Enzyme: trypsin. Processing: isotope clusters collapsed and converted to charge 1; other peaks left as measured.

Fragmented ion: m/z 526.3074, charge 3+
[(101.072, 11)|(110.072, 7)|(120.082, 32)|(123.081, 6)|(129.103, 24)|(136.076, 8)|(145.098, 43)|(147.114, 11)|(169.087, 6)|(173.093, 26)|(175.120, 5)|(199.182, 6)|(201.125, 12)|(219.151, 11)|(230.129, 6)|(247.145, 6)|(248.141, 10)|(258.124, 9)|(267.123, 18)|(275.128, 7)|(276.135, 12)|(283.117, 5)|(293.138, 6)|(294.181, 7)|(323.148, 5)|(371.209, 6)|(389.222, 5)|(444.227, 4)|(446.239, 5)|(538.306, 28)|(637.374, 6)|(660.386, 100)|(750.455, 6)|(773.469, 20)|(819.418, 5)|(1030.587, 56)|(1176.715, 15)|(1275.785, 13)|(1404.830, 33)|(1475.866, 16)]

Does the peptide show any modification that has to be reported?
No reportable modification.

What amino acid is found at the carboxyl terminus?
K = lysine.

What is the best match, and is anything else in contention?
TAEVLANKIVPFFK
Chance of being right: 99%

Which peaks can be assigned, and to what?
immonium F 120.082
y_1-H2O+ 129.103
a_2+ 145.098
y_1+ 147.114
b_2+ 173.093
y_2+ 294.181
y_4+ 538.306
y_5+ 637.374
y_6+ 750.455
y_10+ 1176.715
y_11+ 1275.785
y_12+ 1404.830
y_13+ 1475.866

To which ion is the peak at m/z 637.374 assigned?
Identity of m/z 637.374: y_5+ - the last 5 residues (VPFFK), charge 1+.

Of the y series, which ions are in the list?
y1, y2, y4, y5, y6, y10, y11, y12 and y13.